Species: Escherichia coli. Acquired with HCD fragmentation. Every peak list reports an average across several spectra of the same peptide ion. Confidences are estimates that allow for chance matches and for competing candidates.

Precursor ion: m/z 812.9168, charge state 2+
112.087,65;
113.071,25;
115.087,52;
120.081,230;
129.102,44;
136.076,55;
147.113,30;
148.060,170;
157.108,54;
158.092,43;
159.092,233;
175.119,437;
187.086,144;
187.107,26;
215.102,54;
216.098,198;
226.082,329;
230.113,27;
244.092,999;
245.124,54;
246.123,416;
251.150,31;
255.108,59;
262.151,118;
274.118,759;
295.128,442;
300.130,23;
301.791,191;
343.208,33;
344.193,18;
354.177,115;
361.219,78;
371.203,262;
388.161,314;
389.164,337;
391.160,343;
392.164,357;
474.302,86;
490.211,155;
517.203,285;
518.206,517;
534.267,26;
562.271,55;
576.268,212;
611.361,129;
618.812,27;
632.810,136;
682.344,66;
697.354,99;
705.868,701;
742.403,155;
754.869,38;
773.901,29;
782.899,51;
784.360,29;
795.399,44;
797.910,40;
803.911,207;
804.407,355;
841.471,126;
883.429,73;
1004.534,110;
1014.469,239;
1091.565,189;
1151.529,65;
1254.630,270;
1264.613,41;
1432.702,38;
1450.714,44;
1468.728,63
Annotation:
| m/z | ion |
|---|---|
| 175.119 | y1+ +R |
| 262.151 | y2+ +S |
| 361.219 | y3+ +V |
| 474.302 | y4+ +L |
| 611.361 | y5+ +H |
| 742.403 | y6+ +M |
| 841.471 | y7+ +V |
| 1004.534 | y8+ +Y |
| 1091.565 | y9+ +S |
| 1254.630 | y10+ +Y |
| 705.868 | y11++ +R |
| 215.102 | b2+ +VD |
| 371.203 | b3+ +R |
| 534.267 | b4+ +Y |
| 784.360 | b6+ +SY |
| 883.429 | b7+ +V |
| 1014.469 | b8+ +M |
| 1151.529 | b9+ +H |
| 576.268 | b9++ |
| 1264.613 | b10+ +L |
| 632.810 | b10++ |
| 682.344 | b11++ +V |
| 1450.714 | b12+ +S |
| 157.108 | y1-H2O+ |
| 158.092 | y1-NH3+ |
| 245.124 | y2-NH3+ |
| 344.193 | y3-NH3+ |
| 618.812 | y10-H2O++ |
| 697.354 | y11-NH3++ |
| 754.869 | y12-NH3++ |
| 354.177 | b3-NH3+ |
| 1432.702 | b12-H2O+ |
| 187.107 | a2+ |
| 343.208 | a3+ |
| 803.911 | precursor-H2O++ |
| 804.407 | precursor-NH3++ |
| 251.150 | internal HL |
| 112.087 | R-NH3 immonium |
| 136.076 | Y immonium |
Best hit: VDRYSYVMHLVSR (very strong, 99%)
Mods: none; Elemental formula: C72H113N21O20S; Calculated mass: 1623.8191 Da; Matched intensity: 41%; Source protein: Anthranilate synthase component 1 (trpE, P00895)